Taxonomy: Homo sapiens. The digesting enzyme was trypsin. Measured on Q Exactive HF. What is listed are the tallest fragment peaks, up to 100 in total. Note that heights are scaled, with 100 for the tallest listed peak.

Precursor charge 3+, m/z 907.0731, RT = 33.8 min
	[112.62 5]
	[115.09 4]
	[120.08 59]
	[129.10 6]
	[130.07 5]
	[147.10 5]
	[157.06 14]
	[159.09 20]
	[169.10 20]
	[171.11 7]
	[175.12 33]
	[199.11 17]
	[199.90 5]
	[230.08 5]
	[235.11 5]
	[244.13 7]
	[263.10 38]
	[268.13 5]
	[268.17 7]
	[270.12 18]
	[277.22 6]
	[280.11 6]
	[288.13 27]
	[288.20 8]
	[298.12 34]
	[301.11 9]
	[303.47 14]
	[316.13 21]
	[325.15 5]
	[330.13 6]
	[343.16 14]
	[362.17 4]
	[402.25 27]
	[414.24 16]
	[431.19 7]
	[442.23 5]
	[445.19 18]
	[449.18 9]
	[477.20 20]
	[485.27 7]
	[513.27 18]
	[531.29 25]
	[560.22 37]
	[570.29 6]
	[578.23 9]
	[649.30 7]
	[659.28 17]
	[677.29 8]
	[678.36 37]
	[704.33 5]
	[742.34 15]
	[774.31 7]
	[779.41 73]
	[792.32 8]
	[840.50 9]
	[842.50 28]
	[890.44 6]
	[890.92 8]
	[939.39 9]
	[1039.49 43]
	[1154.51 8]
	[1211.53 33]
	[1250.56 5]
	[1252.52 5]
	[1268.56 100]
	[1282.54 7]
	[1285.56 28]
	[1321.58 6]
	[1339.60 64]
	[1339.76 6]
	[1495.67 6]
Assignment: EWFDVDFPTSGVAGGDMETFENIR (prob. 99%)
Modified residues: none; Molecular formula: C121H171N29O41S; Bond coverage: 16 of 23; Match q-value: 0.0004; Observed mass: 2718.197 Da; Cleavage: one end was not made by the enzyme
Fragment matches: imm F 120.08 | imm W 159.09 | int. VA 171.11 | y1+ 175.12 | int. PT 199.11 | int. GGD 230.08 | int. FD-CO 235.11 | int. SGV 244.13 | int. FD 263.10 | a2+ 288.13 | y2+ 288.20 | b2-H2O+ 298.12 | int. AGGD 301.11 | b2+ 316.13 | int. DVD 330.13 | int. PTSG 343.16 | int. FDV 362.17 | y3+ 402.25 | int. PTSGV 442.23 | b3-H2O+ 445.19 | int. WFD 449.18 | int. FDVD 477.20 | int. PTSGVA 513.27 | y4+ 531.29 | b4-H2O+ 560.22 | b4+ 578.23 | a5+ 649.30 | b5-H2O+ 659.28 | b5+ 677.29 | y5+ 678.36 | b6-H2O+ 774.31 | y6+ 779.41 | b6+ 792.32 | y7-H2O+ 890.44 | y17++ 890.92 | b7+ 939.39 | y8+ 1039.49 | y9+ 1154.51 | y10+ 1211.53 | y11-H2O+ 1250.56 | y11+ 1268.56 | y12-H2O+ 1321.58 | y12+ 1339.60